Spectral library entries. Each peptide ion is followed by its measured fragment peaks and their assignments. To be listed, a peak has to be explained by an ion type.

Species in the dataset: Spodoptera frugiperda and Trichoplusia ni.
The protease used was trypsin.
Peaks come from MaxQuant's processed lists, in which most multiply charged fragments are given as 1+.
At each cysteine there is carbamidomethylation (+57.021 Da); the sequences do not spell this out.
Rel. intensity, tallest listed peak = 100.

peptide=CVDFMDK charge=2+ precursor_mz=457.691
> 120.081/21 "imm(F)"
> 129.102/20 "y1-H2O"
> 130.087/8 "y1-NH3"
> 133.043/18 "a1"
> 147.113/24 "y1"
> 232.112/100 "a2"
> 235.108/8 "int DF-CO"
> 260.109/5 "b2"
> 262.141/39 "y2"
> 263.103/7 "int DF"
> 375.135/6 "b3"
> 393.179/18 "y3"
> 448.687/6 "prec-H2O++"
> 540.248/21 "y4"
> 655.277/78 "y5"
> 754.350/17 "y6"
Match confidence: 99%

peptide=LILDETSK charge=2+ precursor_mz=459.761
> 129.102/12 "y1-H2O"
> 130.087/7 "y1-NH3"
> 147.113/19 "y1"
> 199.181/56 "a2"
> 201.124/23 "int LD-CO"
> 216.135/3 "y2-H2O"
> 227.175/14 "b2"
> 229.120/15 "int LD"
> 234.145/12 "y2"
> 335.193/10 "y3"
> 358.160/4 "int LDE"
> 446.226/3 "y4-H2O"
> 464.237/12 "y4"
> 579.266/22 "y5"
> 692.352/100 "y6"
> 805.428/17 "y7"
Match confidence: 99%

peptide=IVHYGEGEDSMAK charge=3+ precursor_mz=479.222
> 129.102/64 "y1-H2O"
> 130.086/18 "y1-NH3"
> 136.075/27 "imm(Y)"
> 147.113/47 "y1"
> 218.151/48 "y2"
> 349.189/29 "y3"
> 350.220/63 "b3"
> 436.223/65 "y4"
> 513.285/17 "b4"
> 551.250/100 "y5"
> 570.304/22 "b5"
> 662.285/20 "y6-H2O"
> 680.291/20 "y6"
> 737.318/53 "y7"
> 756.366/56 "b7"
> 923.375/21 "y9"
> 1068.428/18 "y10-H2O"
> 1069.447/11 "b10-H2O"
> 1086.431/22 "y10"
Match confidence: 99%

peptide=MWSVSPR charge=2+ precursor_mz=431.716
> 159.092/10 "imm(W)"
> 175.118/10 "y1"
> 255.145/10 "y2-NH3"
> 272.172/5 "y2"
> 290.132/41 "a2"
> 318.127/7 "b2"
> 342.178/5 "y3-NH3"
> 359.204/7 "y3"
> 458.273/7 "y4"
> 527.295/2 "y5-H2O"
> 545.305/100 "y5"
> 731.382/34 "y6"
Match confidence: 99%